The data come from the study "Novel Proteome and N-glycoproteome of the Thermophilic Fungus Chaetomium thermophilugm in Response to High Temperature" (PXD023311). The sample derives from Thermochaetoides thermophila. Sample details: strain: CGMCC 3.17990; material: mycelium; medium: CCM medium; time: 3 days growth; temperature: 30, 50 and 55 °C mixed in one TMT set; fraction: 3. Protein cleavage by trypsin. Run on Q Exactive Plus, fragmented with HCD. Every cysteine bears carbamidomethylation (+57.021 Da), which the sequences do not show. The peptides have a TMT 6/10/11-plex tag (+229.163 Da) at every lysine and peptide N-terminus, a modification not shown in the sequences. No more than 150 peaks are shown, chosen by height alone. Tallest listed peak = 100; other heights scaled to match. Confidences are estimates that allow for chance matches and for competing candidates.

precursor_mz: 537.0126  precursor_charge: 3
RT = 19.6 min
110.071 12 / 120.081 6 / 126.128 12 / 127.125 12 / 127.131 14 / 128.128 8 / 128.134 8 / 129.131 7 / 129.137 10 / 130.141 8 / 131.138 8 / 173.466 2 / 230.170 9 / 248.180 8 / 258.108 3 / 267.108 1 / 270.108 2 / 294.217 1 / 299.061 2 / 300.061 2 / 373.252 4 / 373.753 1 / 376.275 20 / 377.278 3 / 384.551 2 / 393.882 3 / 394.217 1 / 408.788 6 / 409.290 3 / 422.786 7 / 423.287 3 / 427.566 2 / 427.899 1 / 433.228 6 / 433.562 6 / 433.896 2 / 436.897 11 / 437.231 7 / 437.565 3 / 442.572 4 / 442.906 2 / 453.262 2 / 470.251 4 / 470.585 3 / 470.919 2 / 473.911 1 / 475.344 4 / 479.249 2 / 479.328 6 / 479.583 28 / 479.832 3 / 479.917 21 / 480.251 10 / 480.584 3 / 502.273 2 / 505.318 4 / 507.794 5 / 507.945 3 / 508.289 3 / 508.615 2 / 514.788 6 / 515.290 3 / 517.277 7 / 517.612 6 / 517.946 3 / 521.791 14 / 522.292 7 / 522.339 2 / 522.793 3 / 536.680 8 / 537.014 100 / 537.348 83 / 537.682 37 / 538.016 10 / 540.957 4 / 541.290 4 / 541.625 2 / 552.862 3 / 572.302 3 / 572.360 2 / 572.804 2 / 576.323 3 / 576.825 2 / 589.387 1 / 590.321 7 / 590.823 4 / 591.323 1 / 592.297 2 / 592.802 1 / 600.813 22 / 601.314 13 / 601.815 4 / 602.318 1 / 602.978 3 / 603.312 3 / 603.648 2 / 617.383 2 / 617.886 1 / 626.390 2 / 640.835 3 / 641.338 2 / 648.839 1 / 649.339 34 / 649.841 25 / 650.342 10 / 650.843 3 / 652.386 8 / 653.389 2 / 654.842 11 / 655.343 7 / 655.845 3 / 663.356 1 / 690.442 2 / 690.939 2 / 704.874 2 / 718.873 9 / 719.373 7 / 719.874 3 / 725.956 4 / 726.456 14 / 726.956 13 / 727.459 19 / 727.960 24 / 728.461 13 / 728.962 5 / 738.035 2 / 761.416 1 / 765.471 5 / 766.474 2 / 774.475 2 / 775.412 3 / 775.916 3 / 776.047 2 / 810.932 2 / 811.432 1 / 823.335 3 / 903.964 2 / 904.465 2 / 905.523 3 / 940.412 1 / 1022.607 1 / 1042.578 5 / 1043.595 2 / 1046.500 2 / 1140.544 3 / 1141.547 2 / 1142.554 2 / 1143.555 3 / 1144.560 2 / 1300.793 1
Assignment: KTGVLFEK (prob. 99%)
Molecular formula: C67[13C]12H132N13[15N]3O18
Error: -3.7 ppm
Intensity explained: 41%
Backbone bonds with an ion: 6 of 7
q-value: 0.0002
Protein: Pre-mRNA-processing factor 19 (CTHT_0072540, G0SFY0)
Residues: 18-25
Taxon: Chaetomium thermophilum
Assigned peaks: 537.01 p(3+), 537.35 p(3+) isotope, 537.68 p(3+) 2nd isotope, 376.28 y1, 127.13 reporter ion, 127.13 reporter ion, 126.13 reporter ion, 538.02 p(3+) 3rd isotope, 129.14 reporter ion, 230.17 intact tag, 128.13 reporter ion, 130.14 reporter ion, 652.39 y3, 131.14 reporter ion, 128.13 reporter ion, 129.13 reporter ion, 422.79 b4(2+), 120.08 F immonium, 479.33 b5(2+), 765.47 y4, 505.32 y2, 373.25 b3(2+), 377.28 y1 isotope, 479.83 b5(2+) isotope, 423.29 b4(2+) isotope, 552.86 b6(2+), 617.38 b7(2+), 766.47 y4 isotope, 653.39 y3 isotope, 617.89 b7(2+) isotope, 373.75 b3(2+) isotope, 1022.61 y7, 294.22 b1(2+)